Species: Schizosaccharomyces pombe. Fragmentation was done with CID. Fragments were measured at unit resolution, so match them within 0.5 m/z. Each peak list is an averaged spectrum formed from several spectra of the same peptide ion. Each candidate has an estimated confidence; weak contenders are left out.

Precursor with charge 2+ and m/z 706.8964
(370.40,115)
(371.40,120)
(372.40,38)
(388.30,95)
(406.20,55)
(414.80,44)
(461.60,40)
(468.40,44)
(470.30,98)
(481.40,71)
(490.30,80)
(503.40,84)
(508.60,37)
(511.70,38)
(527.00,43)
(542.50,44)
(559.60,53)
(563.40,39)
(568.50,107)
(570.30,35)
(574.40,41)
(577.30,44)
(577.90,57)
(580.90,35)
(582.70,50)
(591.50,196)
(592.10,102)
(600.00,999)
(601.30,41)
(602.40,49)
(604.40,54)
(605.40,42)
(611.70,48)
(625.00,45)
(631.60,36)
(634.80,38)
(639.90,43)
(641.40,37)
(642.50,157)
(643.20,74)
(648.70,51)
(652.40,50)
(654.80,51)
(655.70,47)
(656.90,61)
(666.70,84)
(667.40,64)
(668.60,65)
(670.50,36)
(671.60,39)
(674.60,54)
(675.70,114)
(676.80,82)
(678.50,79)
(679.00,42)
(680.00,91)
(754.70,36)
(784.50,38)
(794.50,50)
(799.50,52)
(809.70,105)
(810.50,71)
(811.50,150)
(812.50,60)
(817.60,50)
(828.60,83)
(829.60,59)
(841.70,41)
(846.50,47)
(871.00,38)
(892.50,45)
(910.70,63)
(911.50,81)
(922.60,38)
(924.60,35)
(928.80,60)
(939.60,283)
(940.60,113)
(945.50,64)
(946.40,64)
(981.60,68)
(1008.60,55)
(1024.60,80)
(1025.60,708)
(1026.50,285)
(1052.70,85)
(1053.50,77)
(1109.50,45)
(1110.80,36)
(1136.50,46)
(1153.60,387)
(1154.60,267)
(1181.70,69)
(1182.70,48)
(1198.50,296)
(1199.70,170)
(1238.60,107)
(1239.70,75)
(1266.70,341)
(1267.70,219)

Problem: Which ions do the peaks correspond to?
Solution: {"y3": 388.30, "b4": 468.40, "y4": 503.40, "y10^2": 600.00, "y5": 604.40, "b6-NH3": 678.50, "y7": 846.50, "b8-H2O": 892.50, "y8": 945.50, "b9-NH3": 1008.60, "b9": 1025.60, "b9+i": 1026.50, "b10": 1153.60, "b10+i": 1154.60, "y10-NH3": 1181.70, "y10-NH3+i": 1182.70, "b11": 1266.70, "b11+i": 1267.70}

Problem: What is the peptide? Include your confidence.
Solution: TIPRVQNTDQIK, almost certain

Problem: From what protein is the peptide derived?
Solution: Uncharacterized methyltransferase-like C25B8.10 (SPAC25B8.10, Q9UTA8), residues 229 to 240.

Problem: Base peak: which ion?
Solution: Identity of m/z 600.00: y10^2 - the last 10 residues (PRVQNTDQIK), charge 2+.

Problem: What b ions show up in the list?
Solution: b4, b9, b10 and b11.

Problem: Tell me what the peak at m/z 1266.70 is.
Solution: m/z 1266.70 = b11; the first 11 residues (TIPRVQNTDQI), charge 1+.